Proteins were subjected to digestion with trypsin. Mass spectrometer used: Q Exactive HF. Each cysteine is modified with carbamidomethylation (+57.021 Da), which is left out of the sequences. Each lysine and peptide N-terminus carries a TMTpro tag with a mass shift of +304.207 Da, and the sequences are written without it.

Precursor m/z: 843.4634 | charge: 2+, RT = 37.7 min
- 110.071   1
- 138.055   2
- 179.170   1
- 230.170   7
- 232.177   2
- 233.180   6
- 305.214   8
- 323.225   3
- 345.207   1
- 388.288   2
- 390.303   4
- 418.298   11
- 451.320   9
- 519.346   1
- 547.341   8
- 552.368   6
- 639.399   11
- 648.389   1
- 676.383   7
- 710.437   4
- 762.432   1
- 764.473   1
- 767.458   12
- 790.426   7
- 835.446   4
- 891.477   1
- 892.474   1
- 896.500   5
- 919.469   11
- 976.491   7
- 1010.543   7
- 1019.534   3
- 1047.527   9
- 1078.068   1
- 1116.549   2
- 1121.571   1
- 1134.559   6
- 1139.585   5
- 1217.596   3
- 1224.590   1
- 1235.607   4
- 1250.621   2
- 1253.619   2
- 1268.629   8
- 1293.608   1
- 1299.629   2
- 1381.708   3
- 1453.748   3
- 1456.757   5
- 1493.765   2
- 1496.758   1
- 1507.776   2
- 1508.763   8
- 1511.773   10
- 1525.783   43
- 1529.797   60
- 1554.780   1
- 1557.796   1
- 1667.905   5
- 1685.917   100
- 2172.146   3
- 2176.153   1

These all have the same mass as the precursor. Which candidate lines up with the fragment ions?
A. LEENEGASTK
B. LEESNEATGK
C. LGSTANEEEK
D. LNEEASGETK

The answer is A. Matched fragment ions of the b and y series: 18 for A, 8 for B, 4 for C and 8 for D.

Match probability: 99%
Explained peaks: 305.214 tag ion, 390.303 a1, 418.298 b1, 451.320 y1, 519.346 a2, 547.341 b2, 552.368 y2, 639.399 y3, 648.389 a3, 676.383 b3, 710.437 y4, 762.432 a4, 767.458 y5, 790.426 b4, 891.477 a5, 896.500 y6, 919.469 b5, 976.491 b6, 1010.543 y7, 1019.534 a7, 1047.527 b7, 1116.549 b8-H2O, 1121.571 y8-H2O, 1134.559 b8, 1139.585 y8, 1217.596 b9-H2O, 1235.607 b9, 1250.621 y9-H2O, 1268.629 y9, 1685.917 parent